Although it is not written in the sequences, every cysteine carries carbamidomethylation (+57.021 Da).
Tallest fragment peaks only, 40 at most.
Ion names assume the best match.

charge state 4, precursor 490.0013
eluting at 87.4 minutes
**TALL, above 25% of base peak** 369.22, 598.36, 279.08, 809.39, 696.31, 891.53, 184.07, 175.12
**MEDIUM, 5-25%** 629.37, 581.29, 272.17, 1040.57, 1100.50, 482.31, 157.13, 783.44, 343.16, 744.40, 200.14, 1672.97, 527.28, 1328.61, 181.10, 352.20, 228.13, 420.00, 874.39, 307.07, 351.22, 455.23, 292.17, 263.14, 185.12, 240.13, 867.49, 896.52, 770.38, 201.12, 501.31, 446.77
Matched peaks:
- y1, 175.12
- y3++, 185.12
- y2, 272.17
- b2, 292.17
- NID internal, 343.16
- y3-H2O, 351.22
- y3-NH3, 352.20
- y3, 369.22
- b3, 455.23
- y4, 482.31
- y5, 629.37
- y6, 744.40
- b6, 770.38
- b9, 1100.50
- b11, 1328.61
Peptide: YKYPAFSENIDFIPPR
Assignment confidence: 0.99
Mods: none
Elemental formula: C94H133N21O25
Theoretical neutral mass: 1955.9781 Da
Intensity explained: 35%
Bond coverage: 10 of 15
Source protein: Uncharacterized protein (g.10004, A0A1B6F503)
Residues: 105-120
Neutral mass: 1955.976 Da
Stretches of unproven order: Y1-K2, P4-F6, S7-N9

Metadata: Conditions of this sample: organism: Cuerna striata; material: spermatostyles (pooled from several males); extract: SDS-PAGE gel slice, in-gel tryptic digest; fraction: gel slice 4. The proteins had been digested by trypsin. Which instrument? Orbitrap Fusion Lumos.